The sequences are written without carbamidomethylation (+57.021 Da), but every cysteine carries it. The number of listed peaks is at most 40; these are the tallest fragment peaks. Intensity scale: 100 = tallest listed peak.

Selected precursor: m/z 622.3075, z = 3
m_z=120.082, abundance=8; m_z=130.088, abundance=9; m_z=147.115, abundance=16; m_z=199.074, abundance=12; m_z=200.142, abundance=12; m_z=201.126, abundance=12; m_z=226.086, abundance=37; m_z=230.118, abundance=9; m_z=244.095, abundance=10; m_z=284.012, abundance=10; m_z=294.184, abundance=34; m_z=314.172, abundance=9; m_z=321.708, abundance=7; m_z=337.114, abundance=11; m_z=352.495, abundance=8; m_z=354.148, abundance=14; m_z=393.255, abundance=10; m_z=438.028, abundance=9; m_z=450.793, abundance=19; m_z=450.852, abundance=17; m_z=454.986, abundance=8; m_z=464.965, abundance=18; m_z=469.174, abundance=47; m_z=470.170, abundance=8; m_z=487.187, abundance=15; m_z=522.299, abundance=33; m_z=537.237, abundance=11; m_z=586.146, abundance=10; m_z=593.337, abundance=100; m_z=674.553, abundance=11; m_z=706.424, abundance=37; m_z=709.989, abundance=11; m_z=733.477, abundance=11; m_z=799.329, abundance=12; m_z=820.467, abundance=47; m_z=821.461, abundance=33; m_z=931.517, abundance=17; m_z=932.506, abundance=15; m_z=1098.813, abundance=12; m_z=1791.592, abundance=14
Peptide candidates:
#1 ENQDIN(+0.98)TTQNIAEVFK (0.85)
#2 ENQDINTTQN(+0.98)IAEVFK (0.05)
#3 ENQDINTTQ(+0.98)NIAEVFK (0.05)
The peaks do not settle the modification site.
Modified residues: deamidation on N6
Elemental formula: C79H125N21O31
Bonds covered: 9 of 15
From protein: Mucin-15 (MUC15, Q8N387)
Observed mass: 1863.901 Da
Peak identities, taking the likeliest candidate:
| m/z | ion |
|---|---|
| 120.08 | imm F |
| 130.09 | y1-NH3 |
| 147.12 | y1 |
| 226.09 | b2-H2O |
| 230.12 | internal-TQ |
| 244.10 | b2 |
| 294.18 | y2 |
| 354.15 | b3-H2O |
| 393.26 | y3 |
| 469.17 | b4-H2O |
| 487.19 | b4 |
| 522.30 | y4 |
| 593.34 | y5 |
| 706.42 | y6 |
| 799.33 | b7-NH3 |
| 820.47 | y7 |

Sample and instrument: Species: Homo sapiens. The proteins were cleaved with trypsin. Tandem mass spectra were obtained by HCD.